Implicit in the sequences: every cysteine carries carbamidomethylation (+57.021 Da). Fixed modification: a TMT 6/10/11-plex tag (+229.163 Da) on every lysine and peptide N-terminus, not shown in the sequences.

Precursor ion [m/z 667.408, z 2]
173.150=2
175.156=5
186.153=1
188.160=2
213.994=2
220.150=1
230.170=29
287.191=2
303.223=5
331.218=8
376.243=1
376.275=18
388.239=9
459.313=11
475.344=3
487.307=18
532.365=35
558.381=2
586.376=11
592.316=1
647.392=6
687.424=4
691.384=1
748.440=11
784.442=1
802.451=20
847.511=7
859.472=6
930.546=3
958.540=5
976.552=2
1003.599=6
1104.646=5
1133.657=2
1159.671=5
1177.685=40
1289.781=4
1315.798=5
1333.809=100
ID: TGVVTDGVK
ID confidence: 0.99
Modifications: only the fixed ones
Molecular formula: C53[13C]8H106N12[15N]2O18
Bonds covered: 8 of 8
Order not shown by the fragments: none
Fragment ions: 376.28 -> y1, 475.34 -> y2, 532.37 -> y3, 647.39 -> y4, 748.44 -> y5, 847.51 -> y6, 1003.60 -> y8, 331.22 -> b1, 388.24 -> b2, 487.31 -> b3, 586.38 -> b4, 687.42 -> b5, 802.45 -> b6, 859.47 -> b7, 958.54 -> b8, 784.44 -> b6-H2O, 303.22 -> a1, 459.31 -> a3, 558.38 -> a4, 930.55 -> a8, 1333.81 -> precursor, 230.17 -> whole tag

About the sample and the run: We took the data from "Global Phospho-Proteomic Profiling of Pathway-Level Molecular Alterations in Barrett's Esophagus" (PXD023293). The specimen is from Homo sapiens. Sample conditions: material: esophageal biopsy; multiplexed: Barrett's esophagus, paired adjacent normal and non-Barrett's control biopsies. The protease used was trypsin. Measured on Q Exactive HF-X. Peaks come from MaxQuant's processed lists, in which most multiply charged fragments are given as 1+.